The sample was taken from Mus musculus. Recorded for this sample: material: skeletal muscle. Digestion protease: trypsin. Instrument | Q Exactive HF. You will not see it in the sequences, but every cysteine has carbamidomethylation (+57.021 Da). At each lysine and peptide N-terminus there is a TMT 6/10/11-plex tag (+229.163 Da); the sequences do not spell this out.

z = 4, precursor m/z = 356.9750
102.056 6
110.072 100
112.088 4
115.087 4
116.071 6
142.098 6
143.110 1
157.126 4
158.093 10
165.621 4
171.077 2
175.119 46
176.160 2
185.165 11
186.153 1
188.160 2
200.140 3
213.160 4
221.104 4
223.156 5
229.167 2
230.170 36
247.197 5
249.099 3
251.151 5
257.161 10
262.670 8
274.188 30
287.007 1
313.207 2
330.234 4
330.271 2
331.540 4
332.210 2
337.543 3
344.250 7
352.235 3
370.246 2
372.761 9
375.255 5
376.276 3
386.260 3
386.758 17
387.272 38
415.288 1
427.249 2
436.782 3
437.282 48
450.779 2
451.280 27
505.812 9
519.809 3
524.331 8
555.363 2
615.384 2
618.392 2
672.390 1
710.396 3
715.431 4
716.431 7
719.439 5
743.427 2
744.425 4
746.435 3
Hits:
* QKGEHLVR - 99%
Modified residues: only the fixed ones
Monoisotopic mass: 1423.8665 Da
Error: +3.1 ppm
Marked peaks:
175.119 → y1
274.188 → y2
387.272 → y3
524.331 → y4
262.670 → y4²⁺
710.396 → y6
386.758 → b3²⁺
451.280 → b4²⁺
519.809 → b5²⁺
158.093 → y1-NH3
257.161 → y2-NH3
370.246 → y3-NH3
330.234 → a1
185.165 → internal LV-CO
213.160 → internal LV
223.156 → internal HL-CO
251.151 → internal HL
415.288 → internal KG
102.056 → immonium E
110.072 → immonium H
112.088 → immonium R-NH3
230.170 → tag ion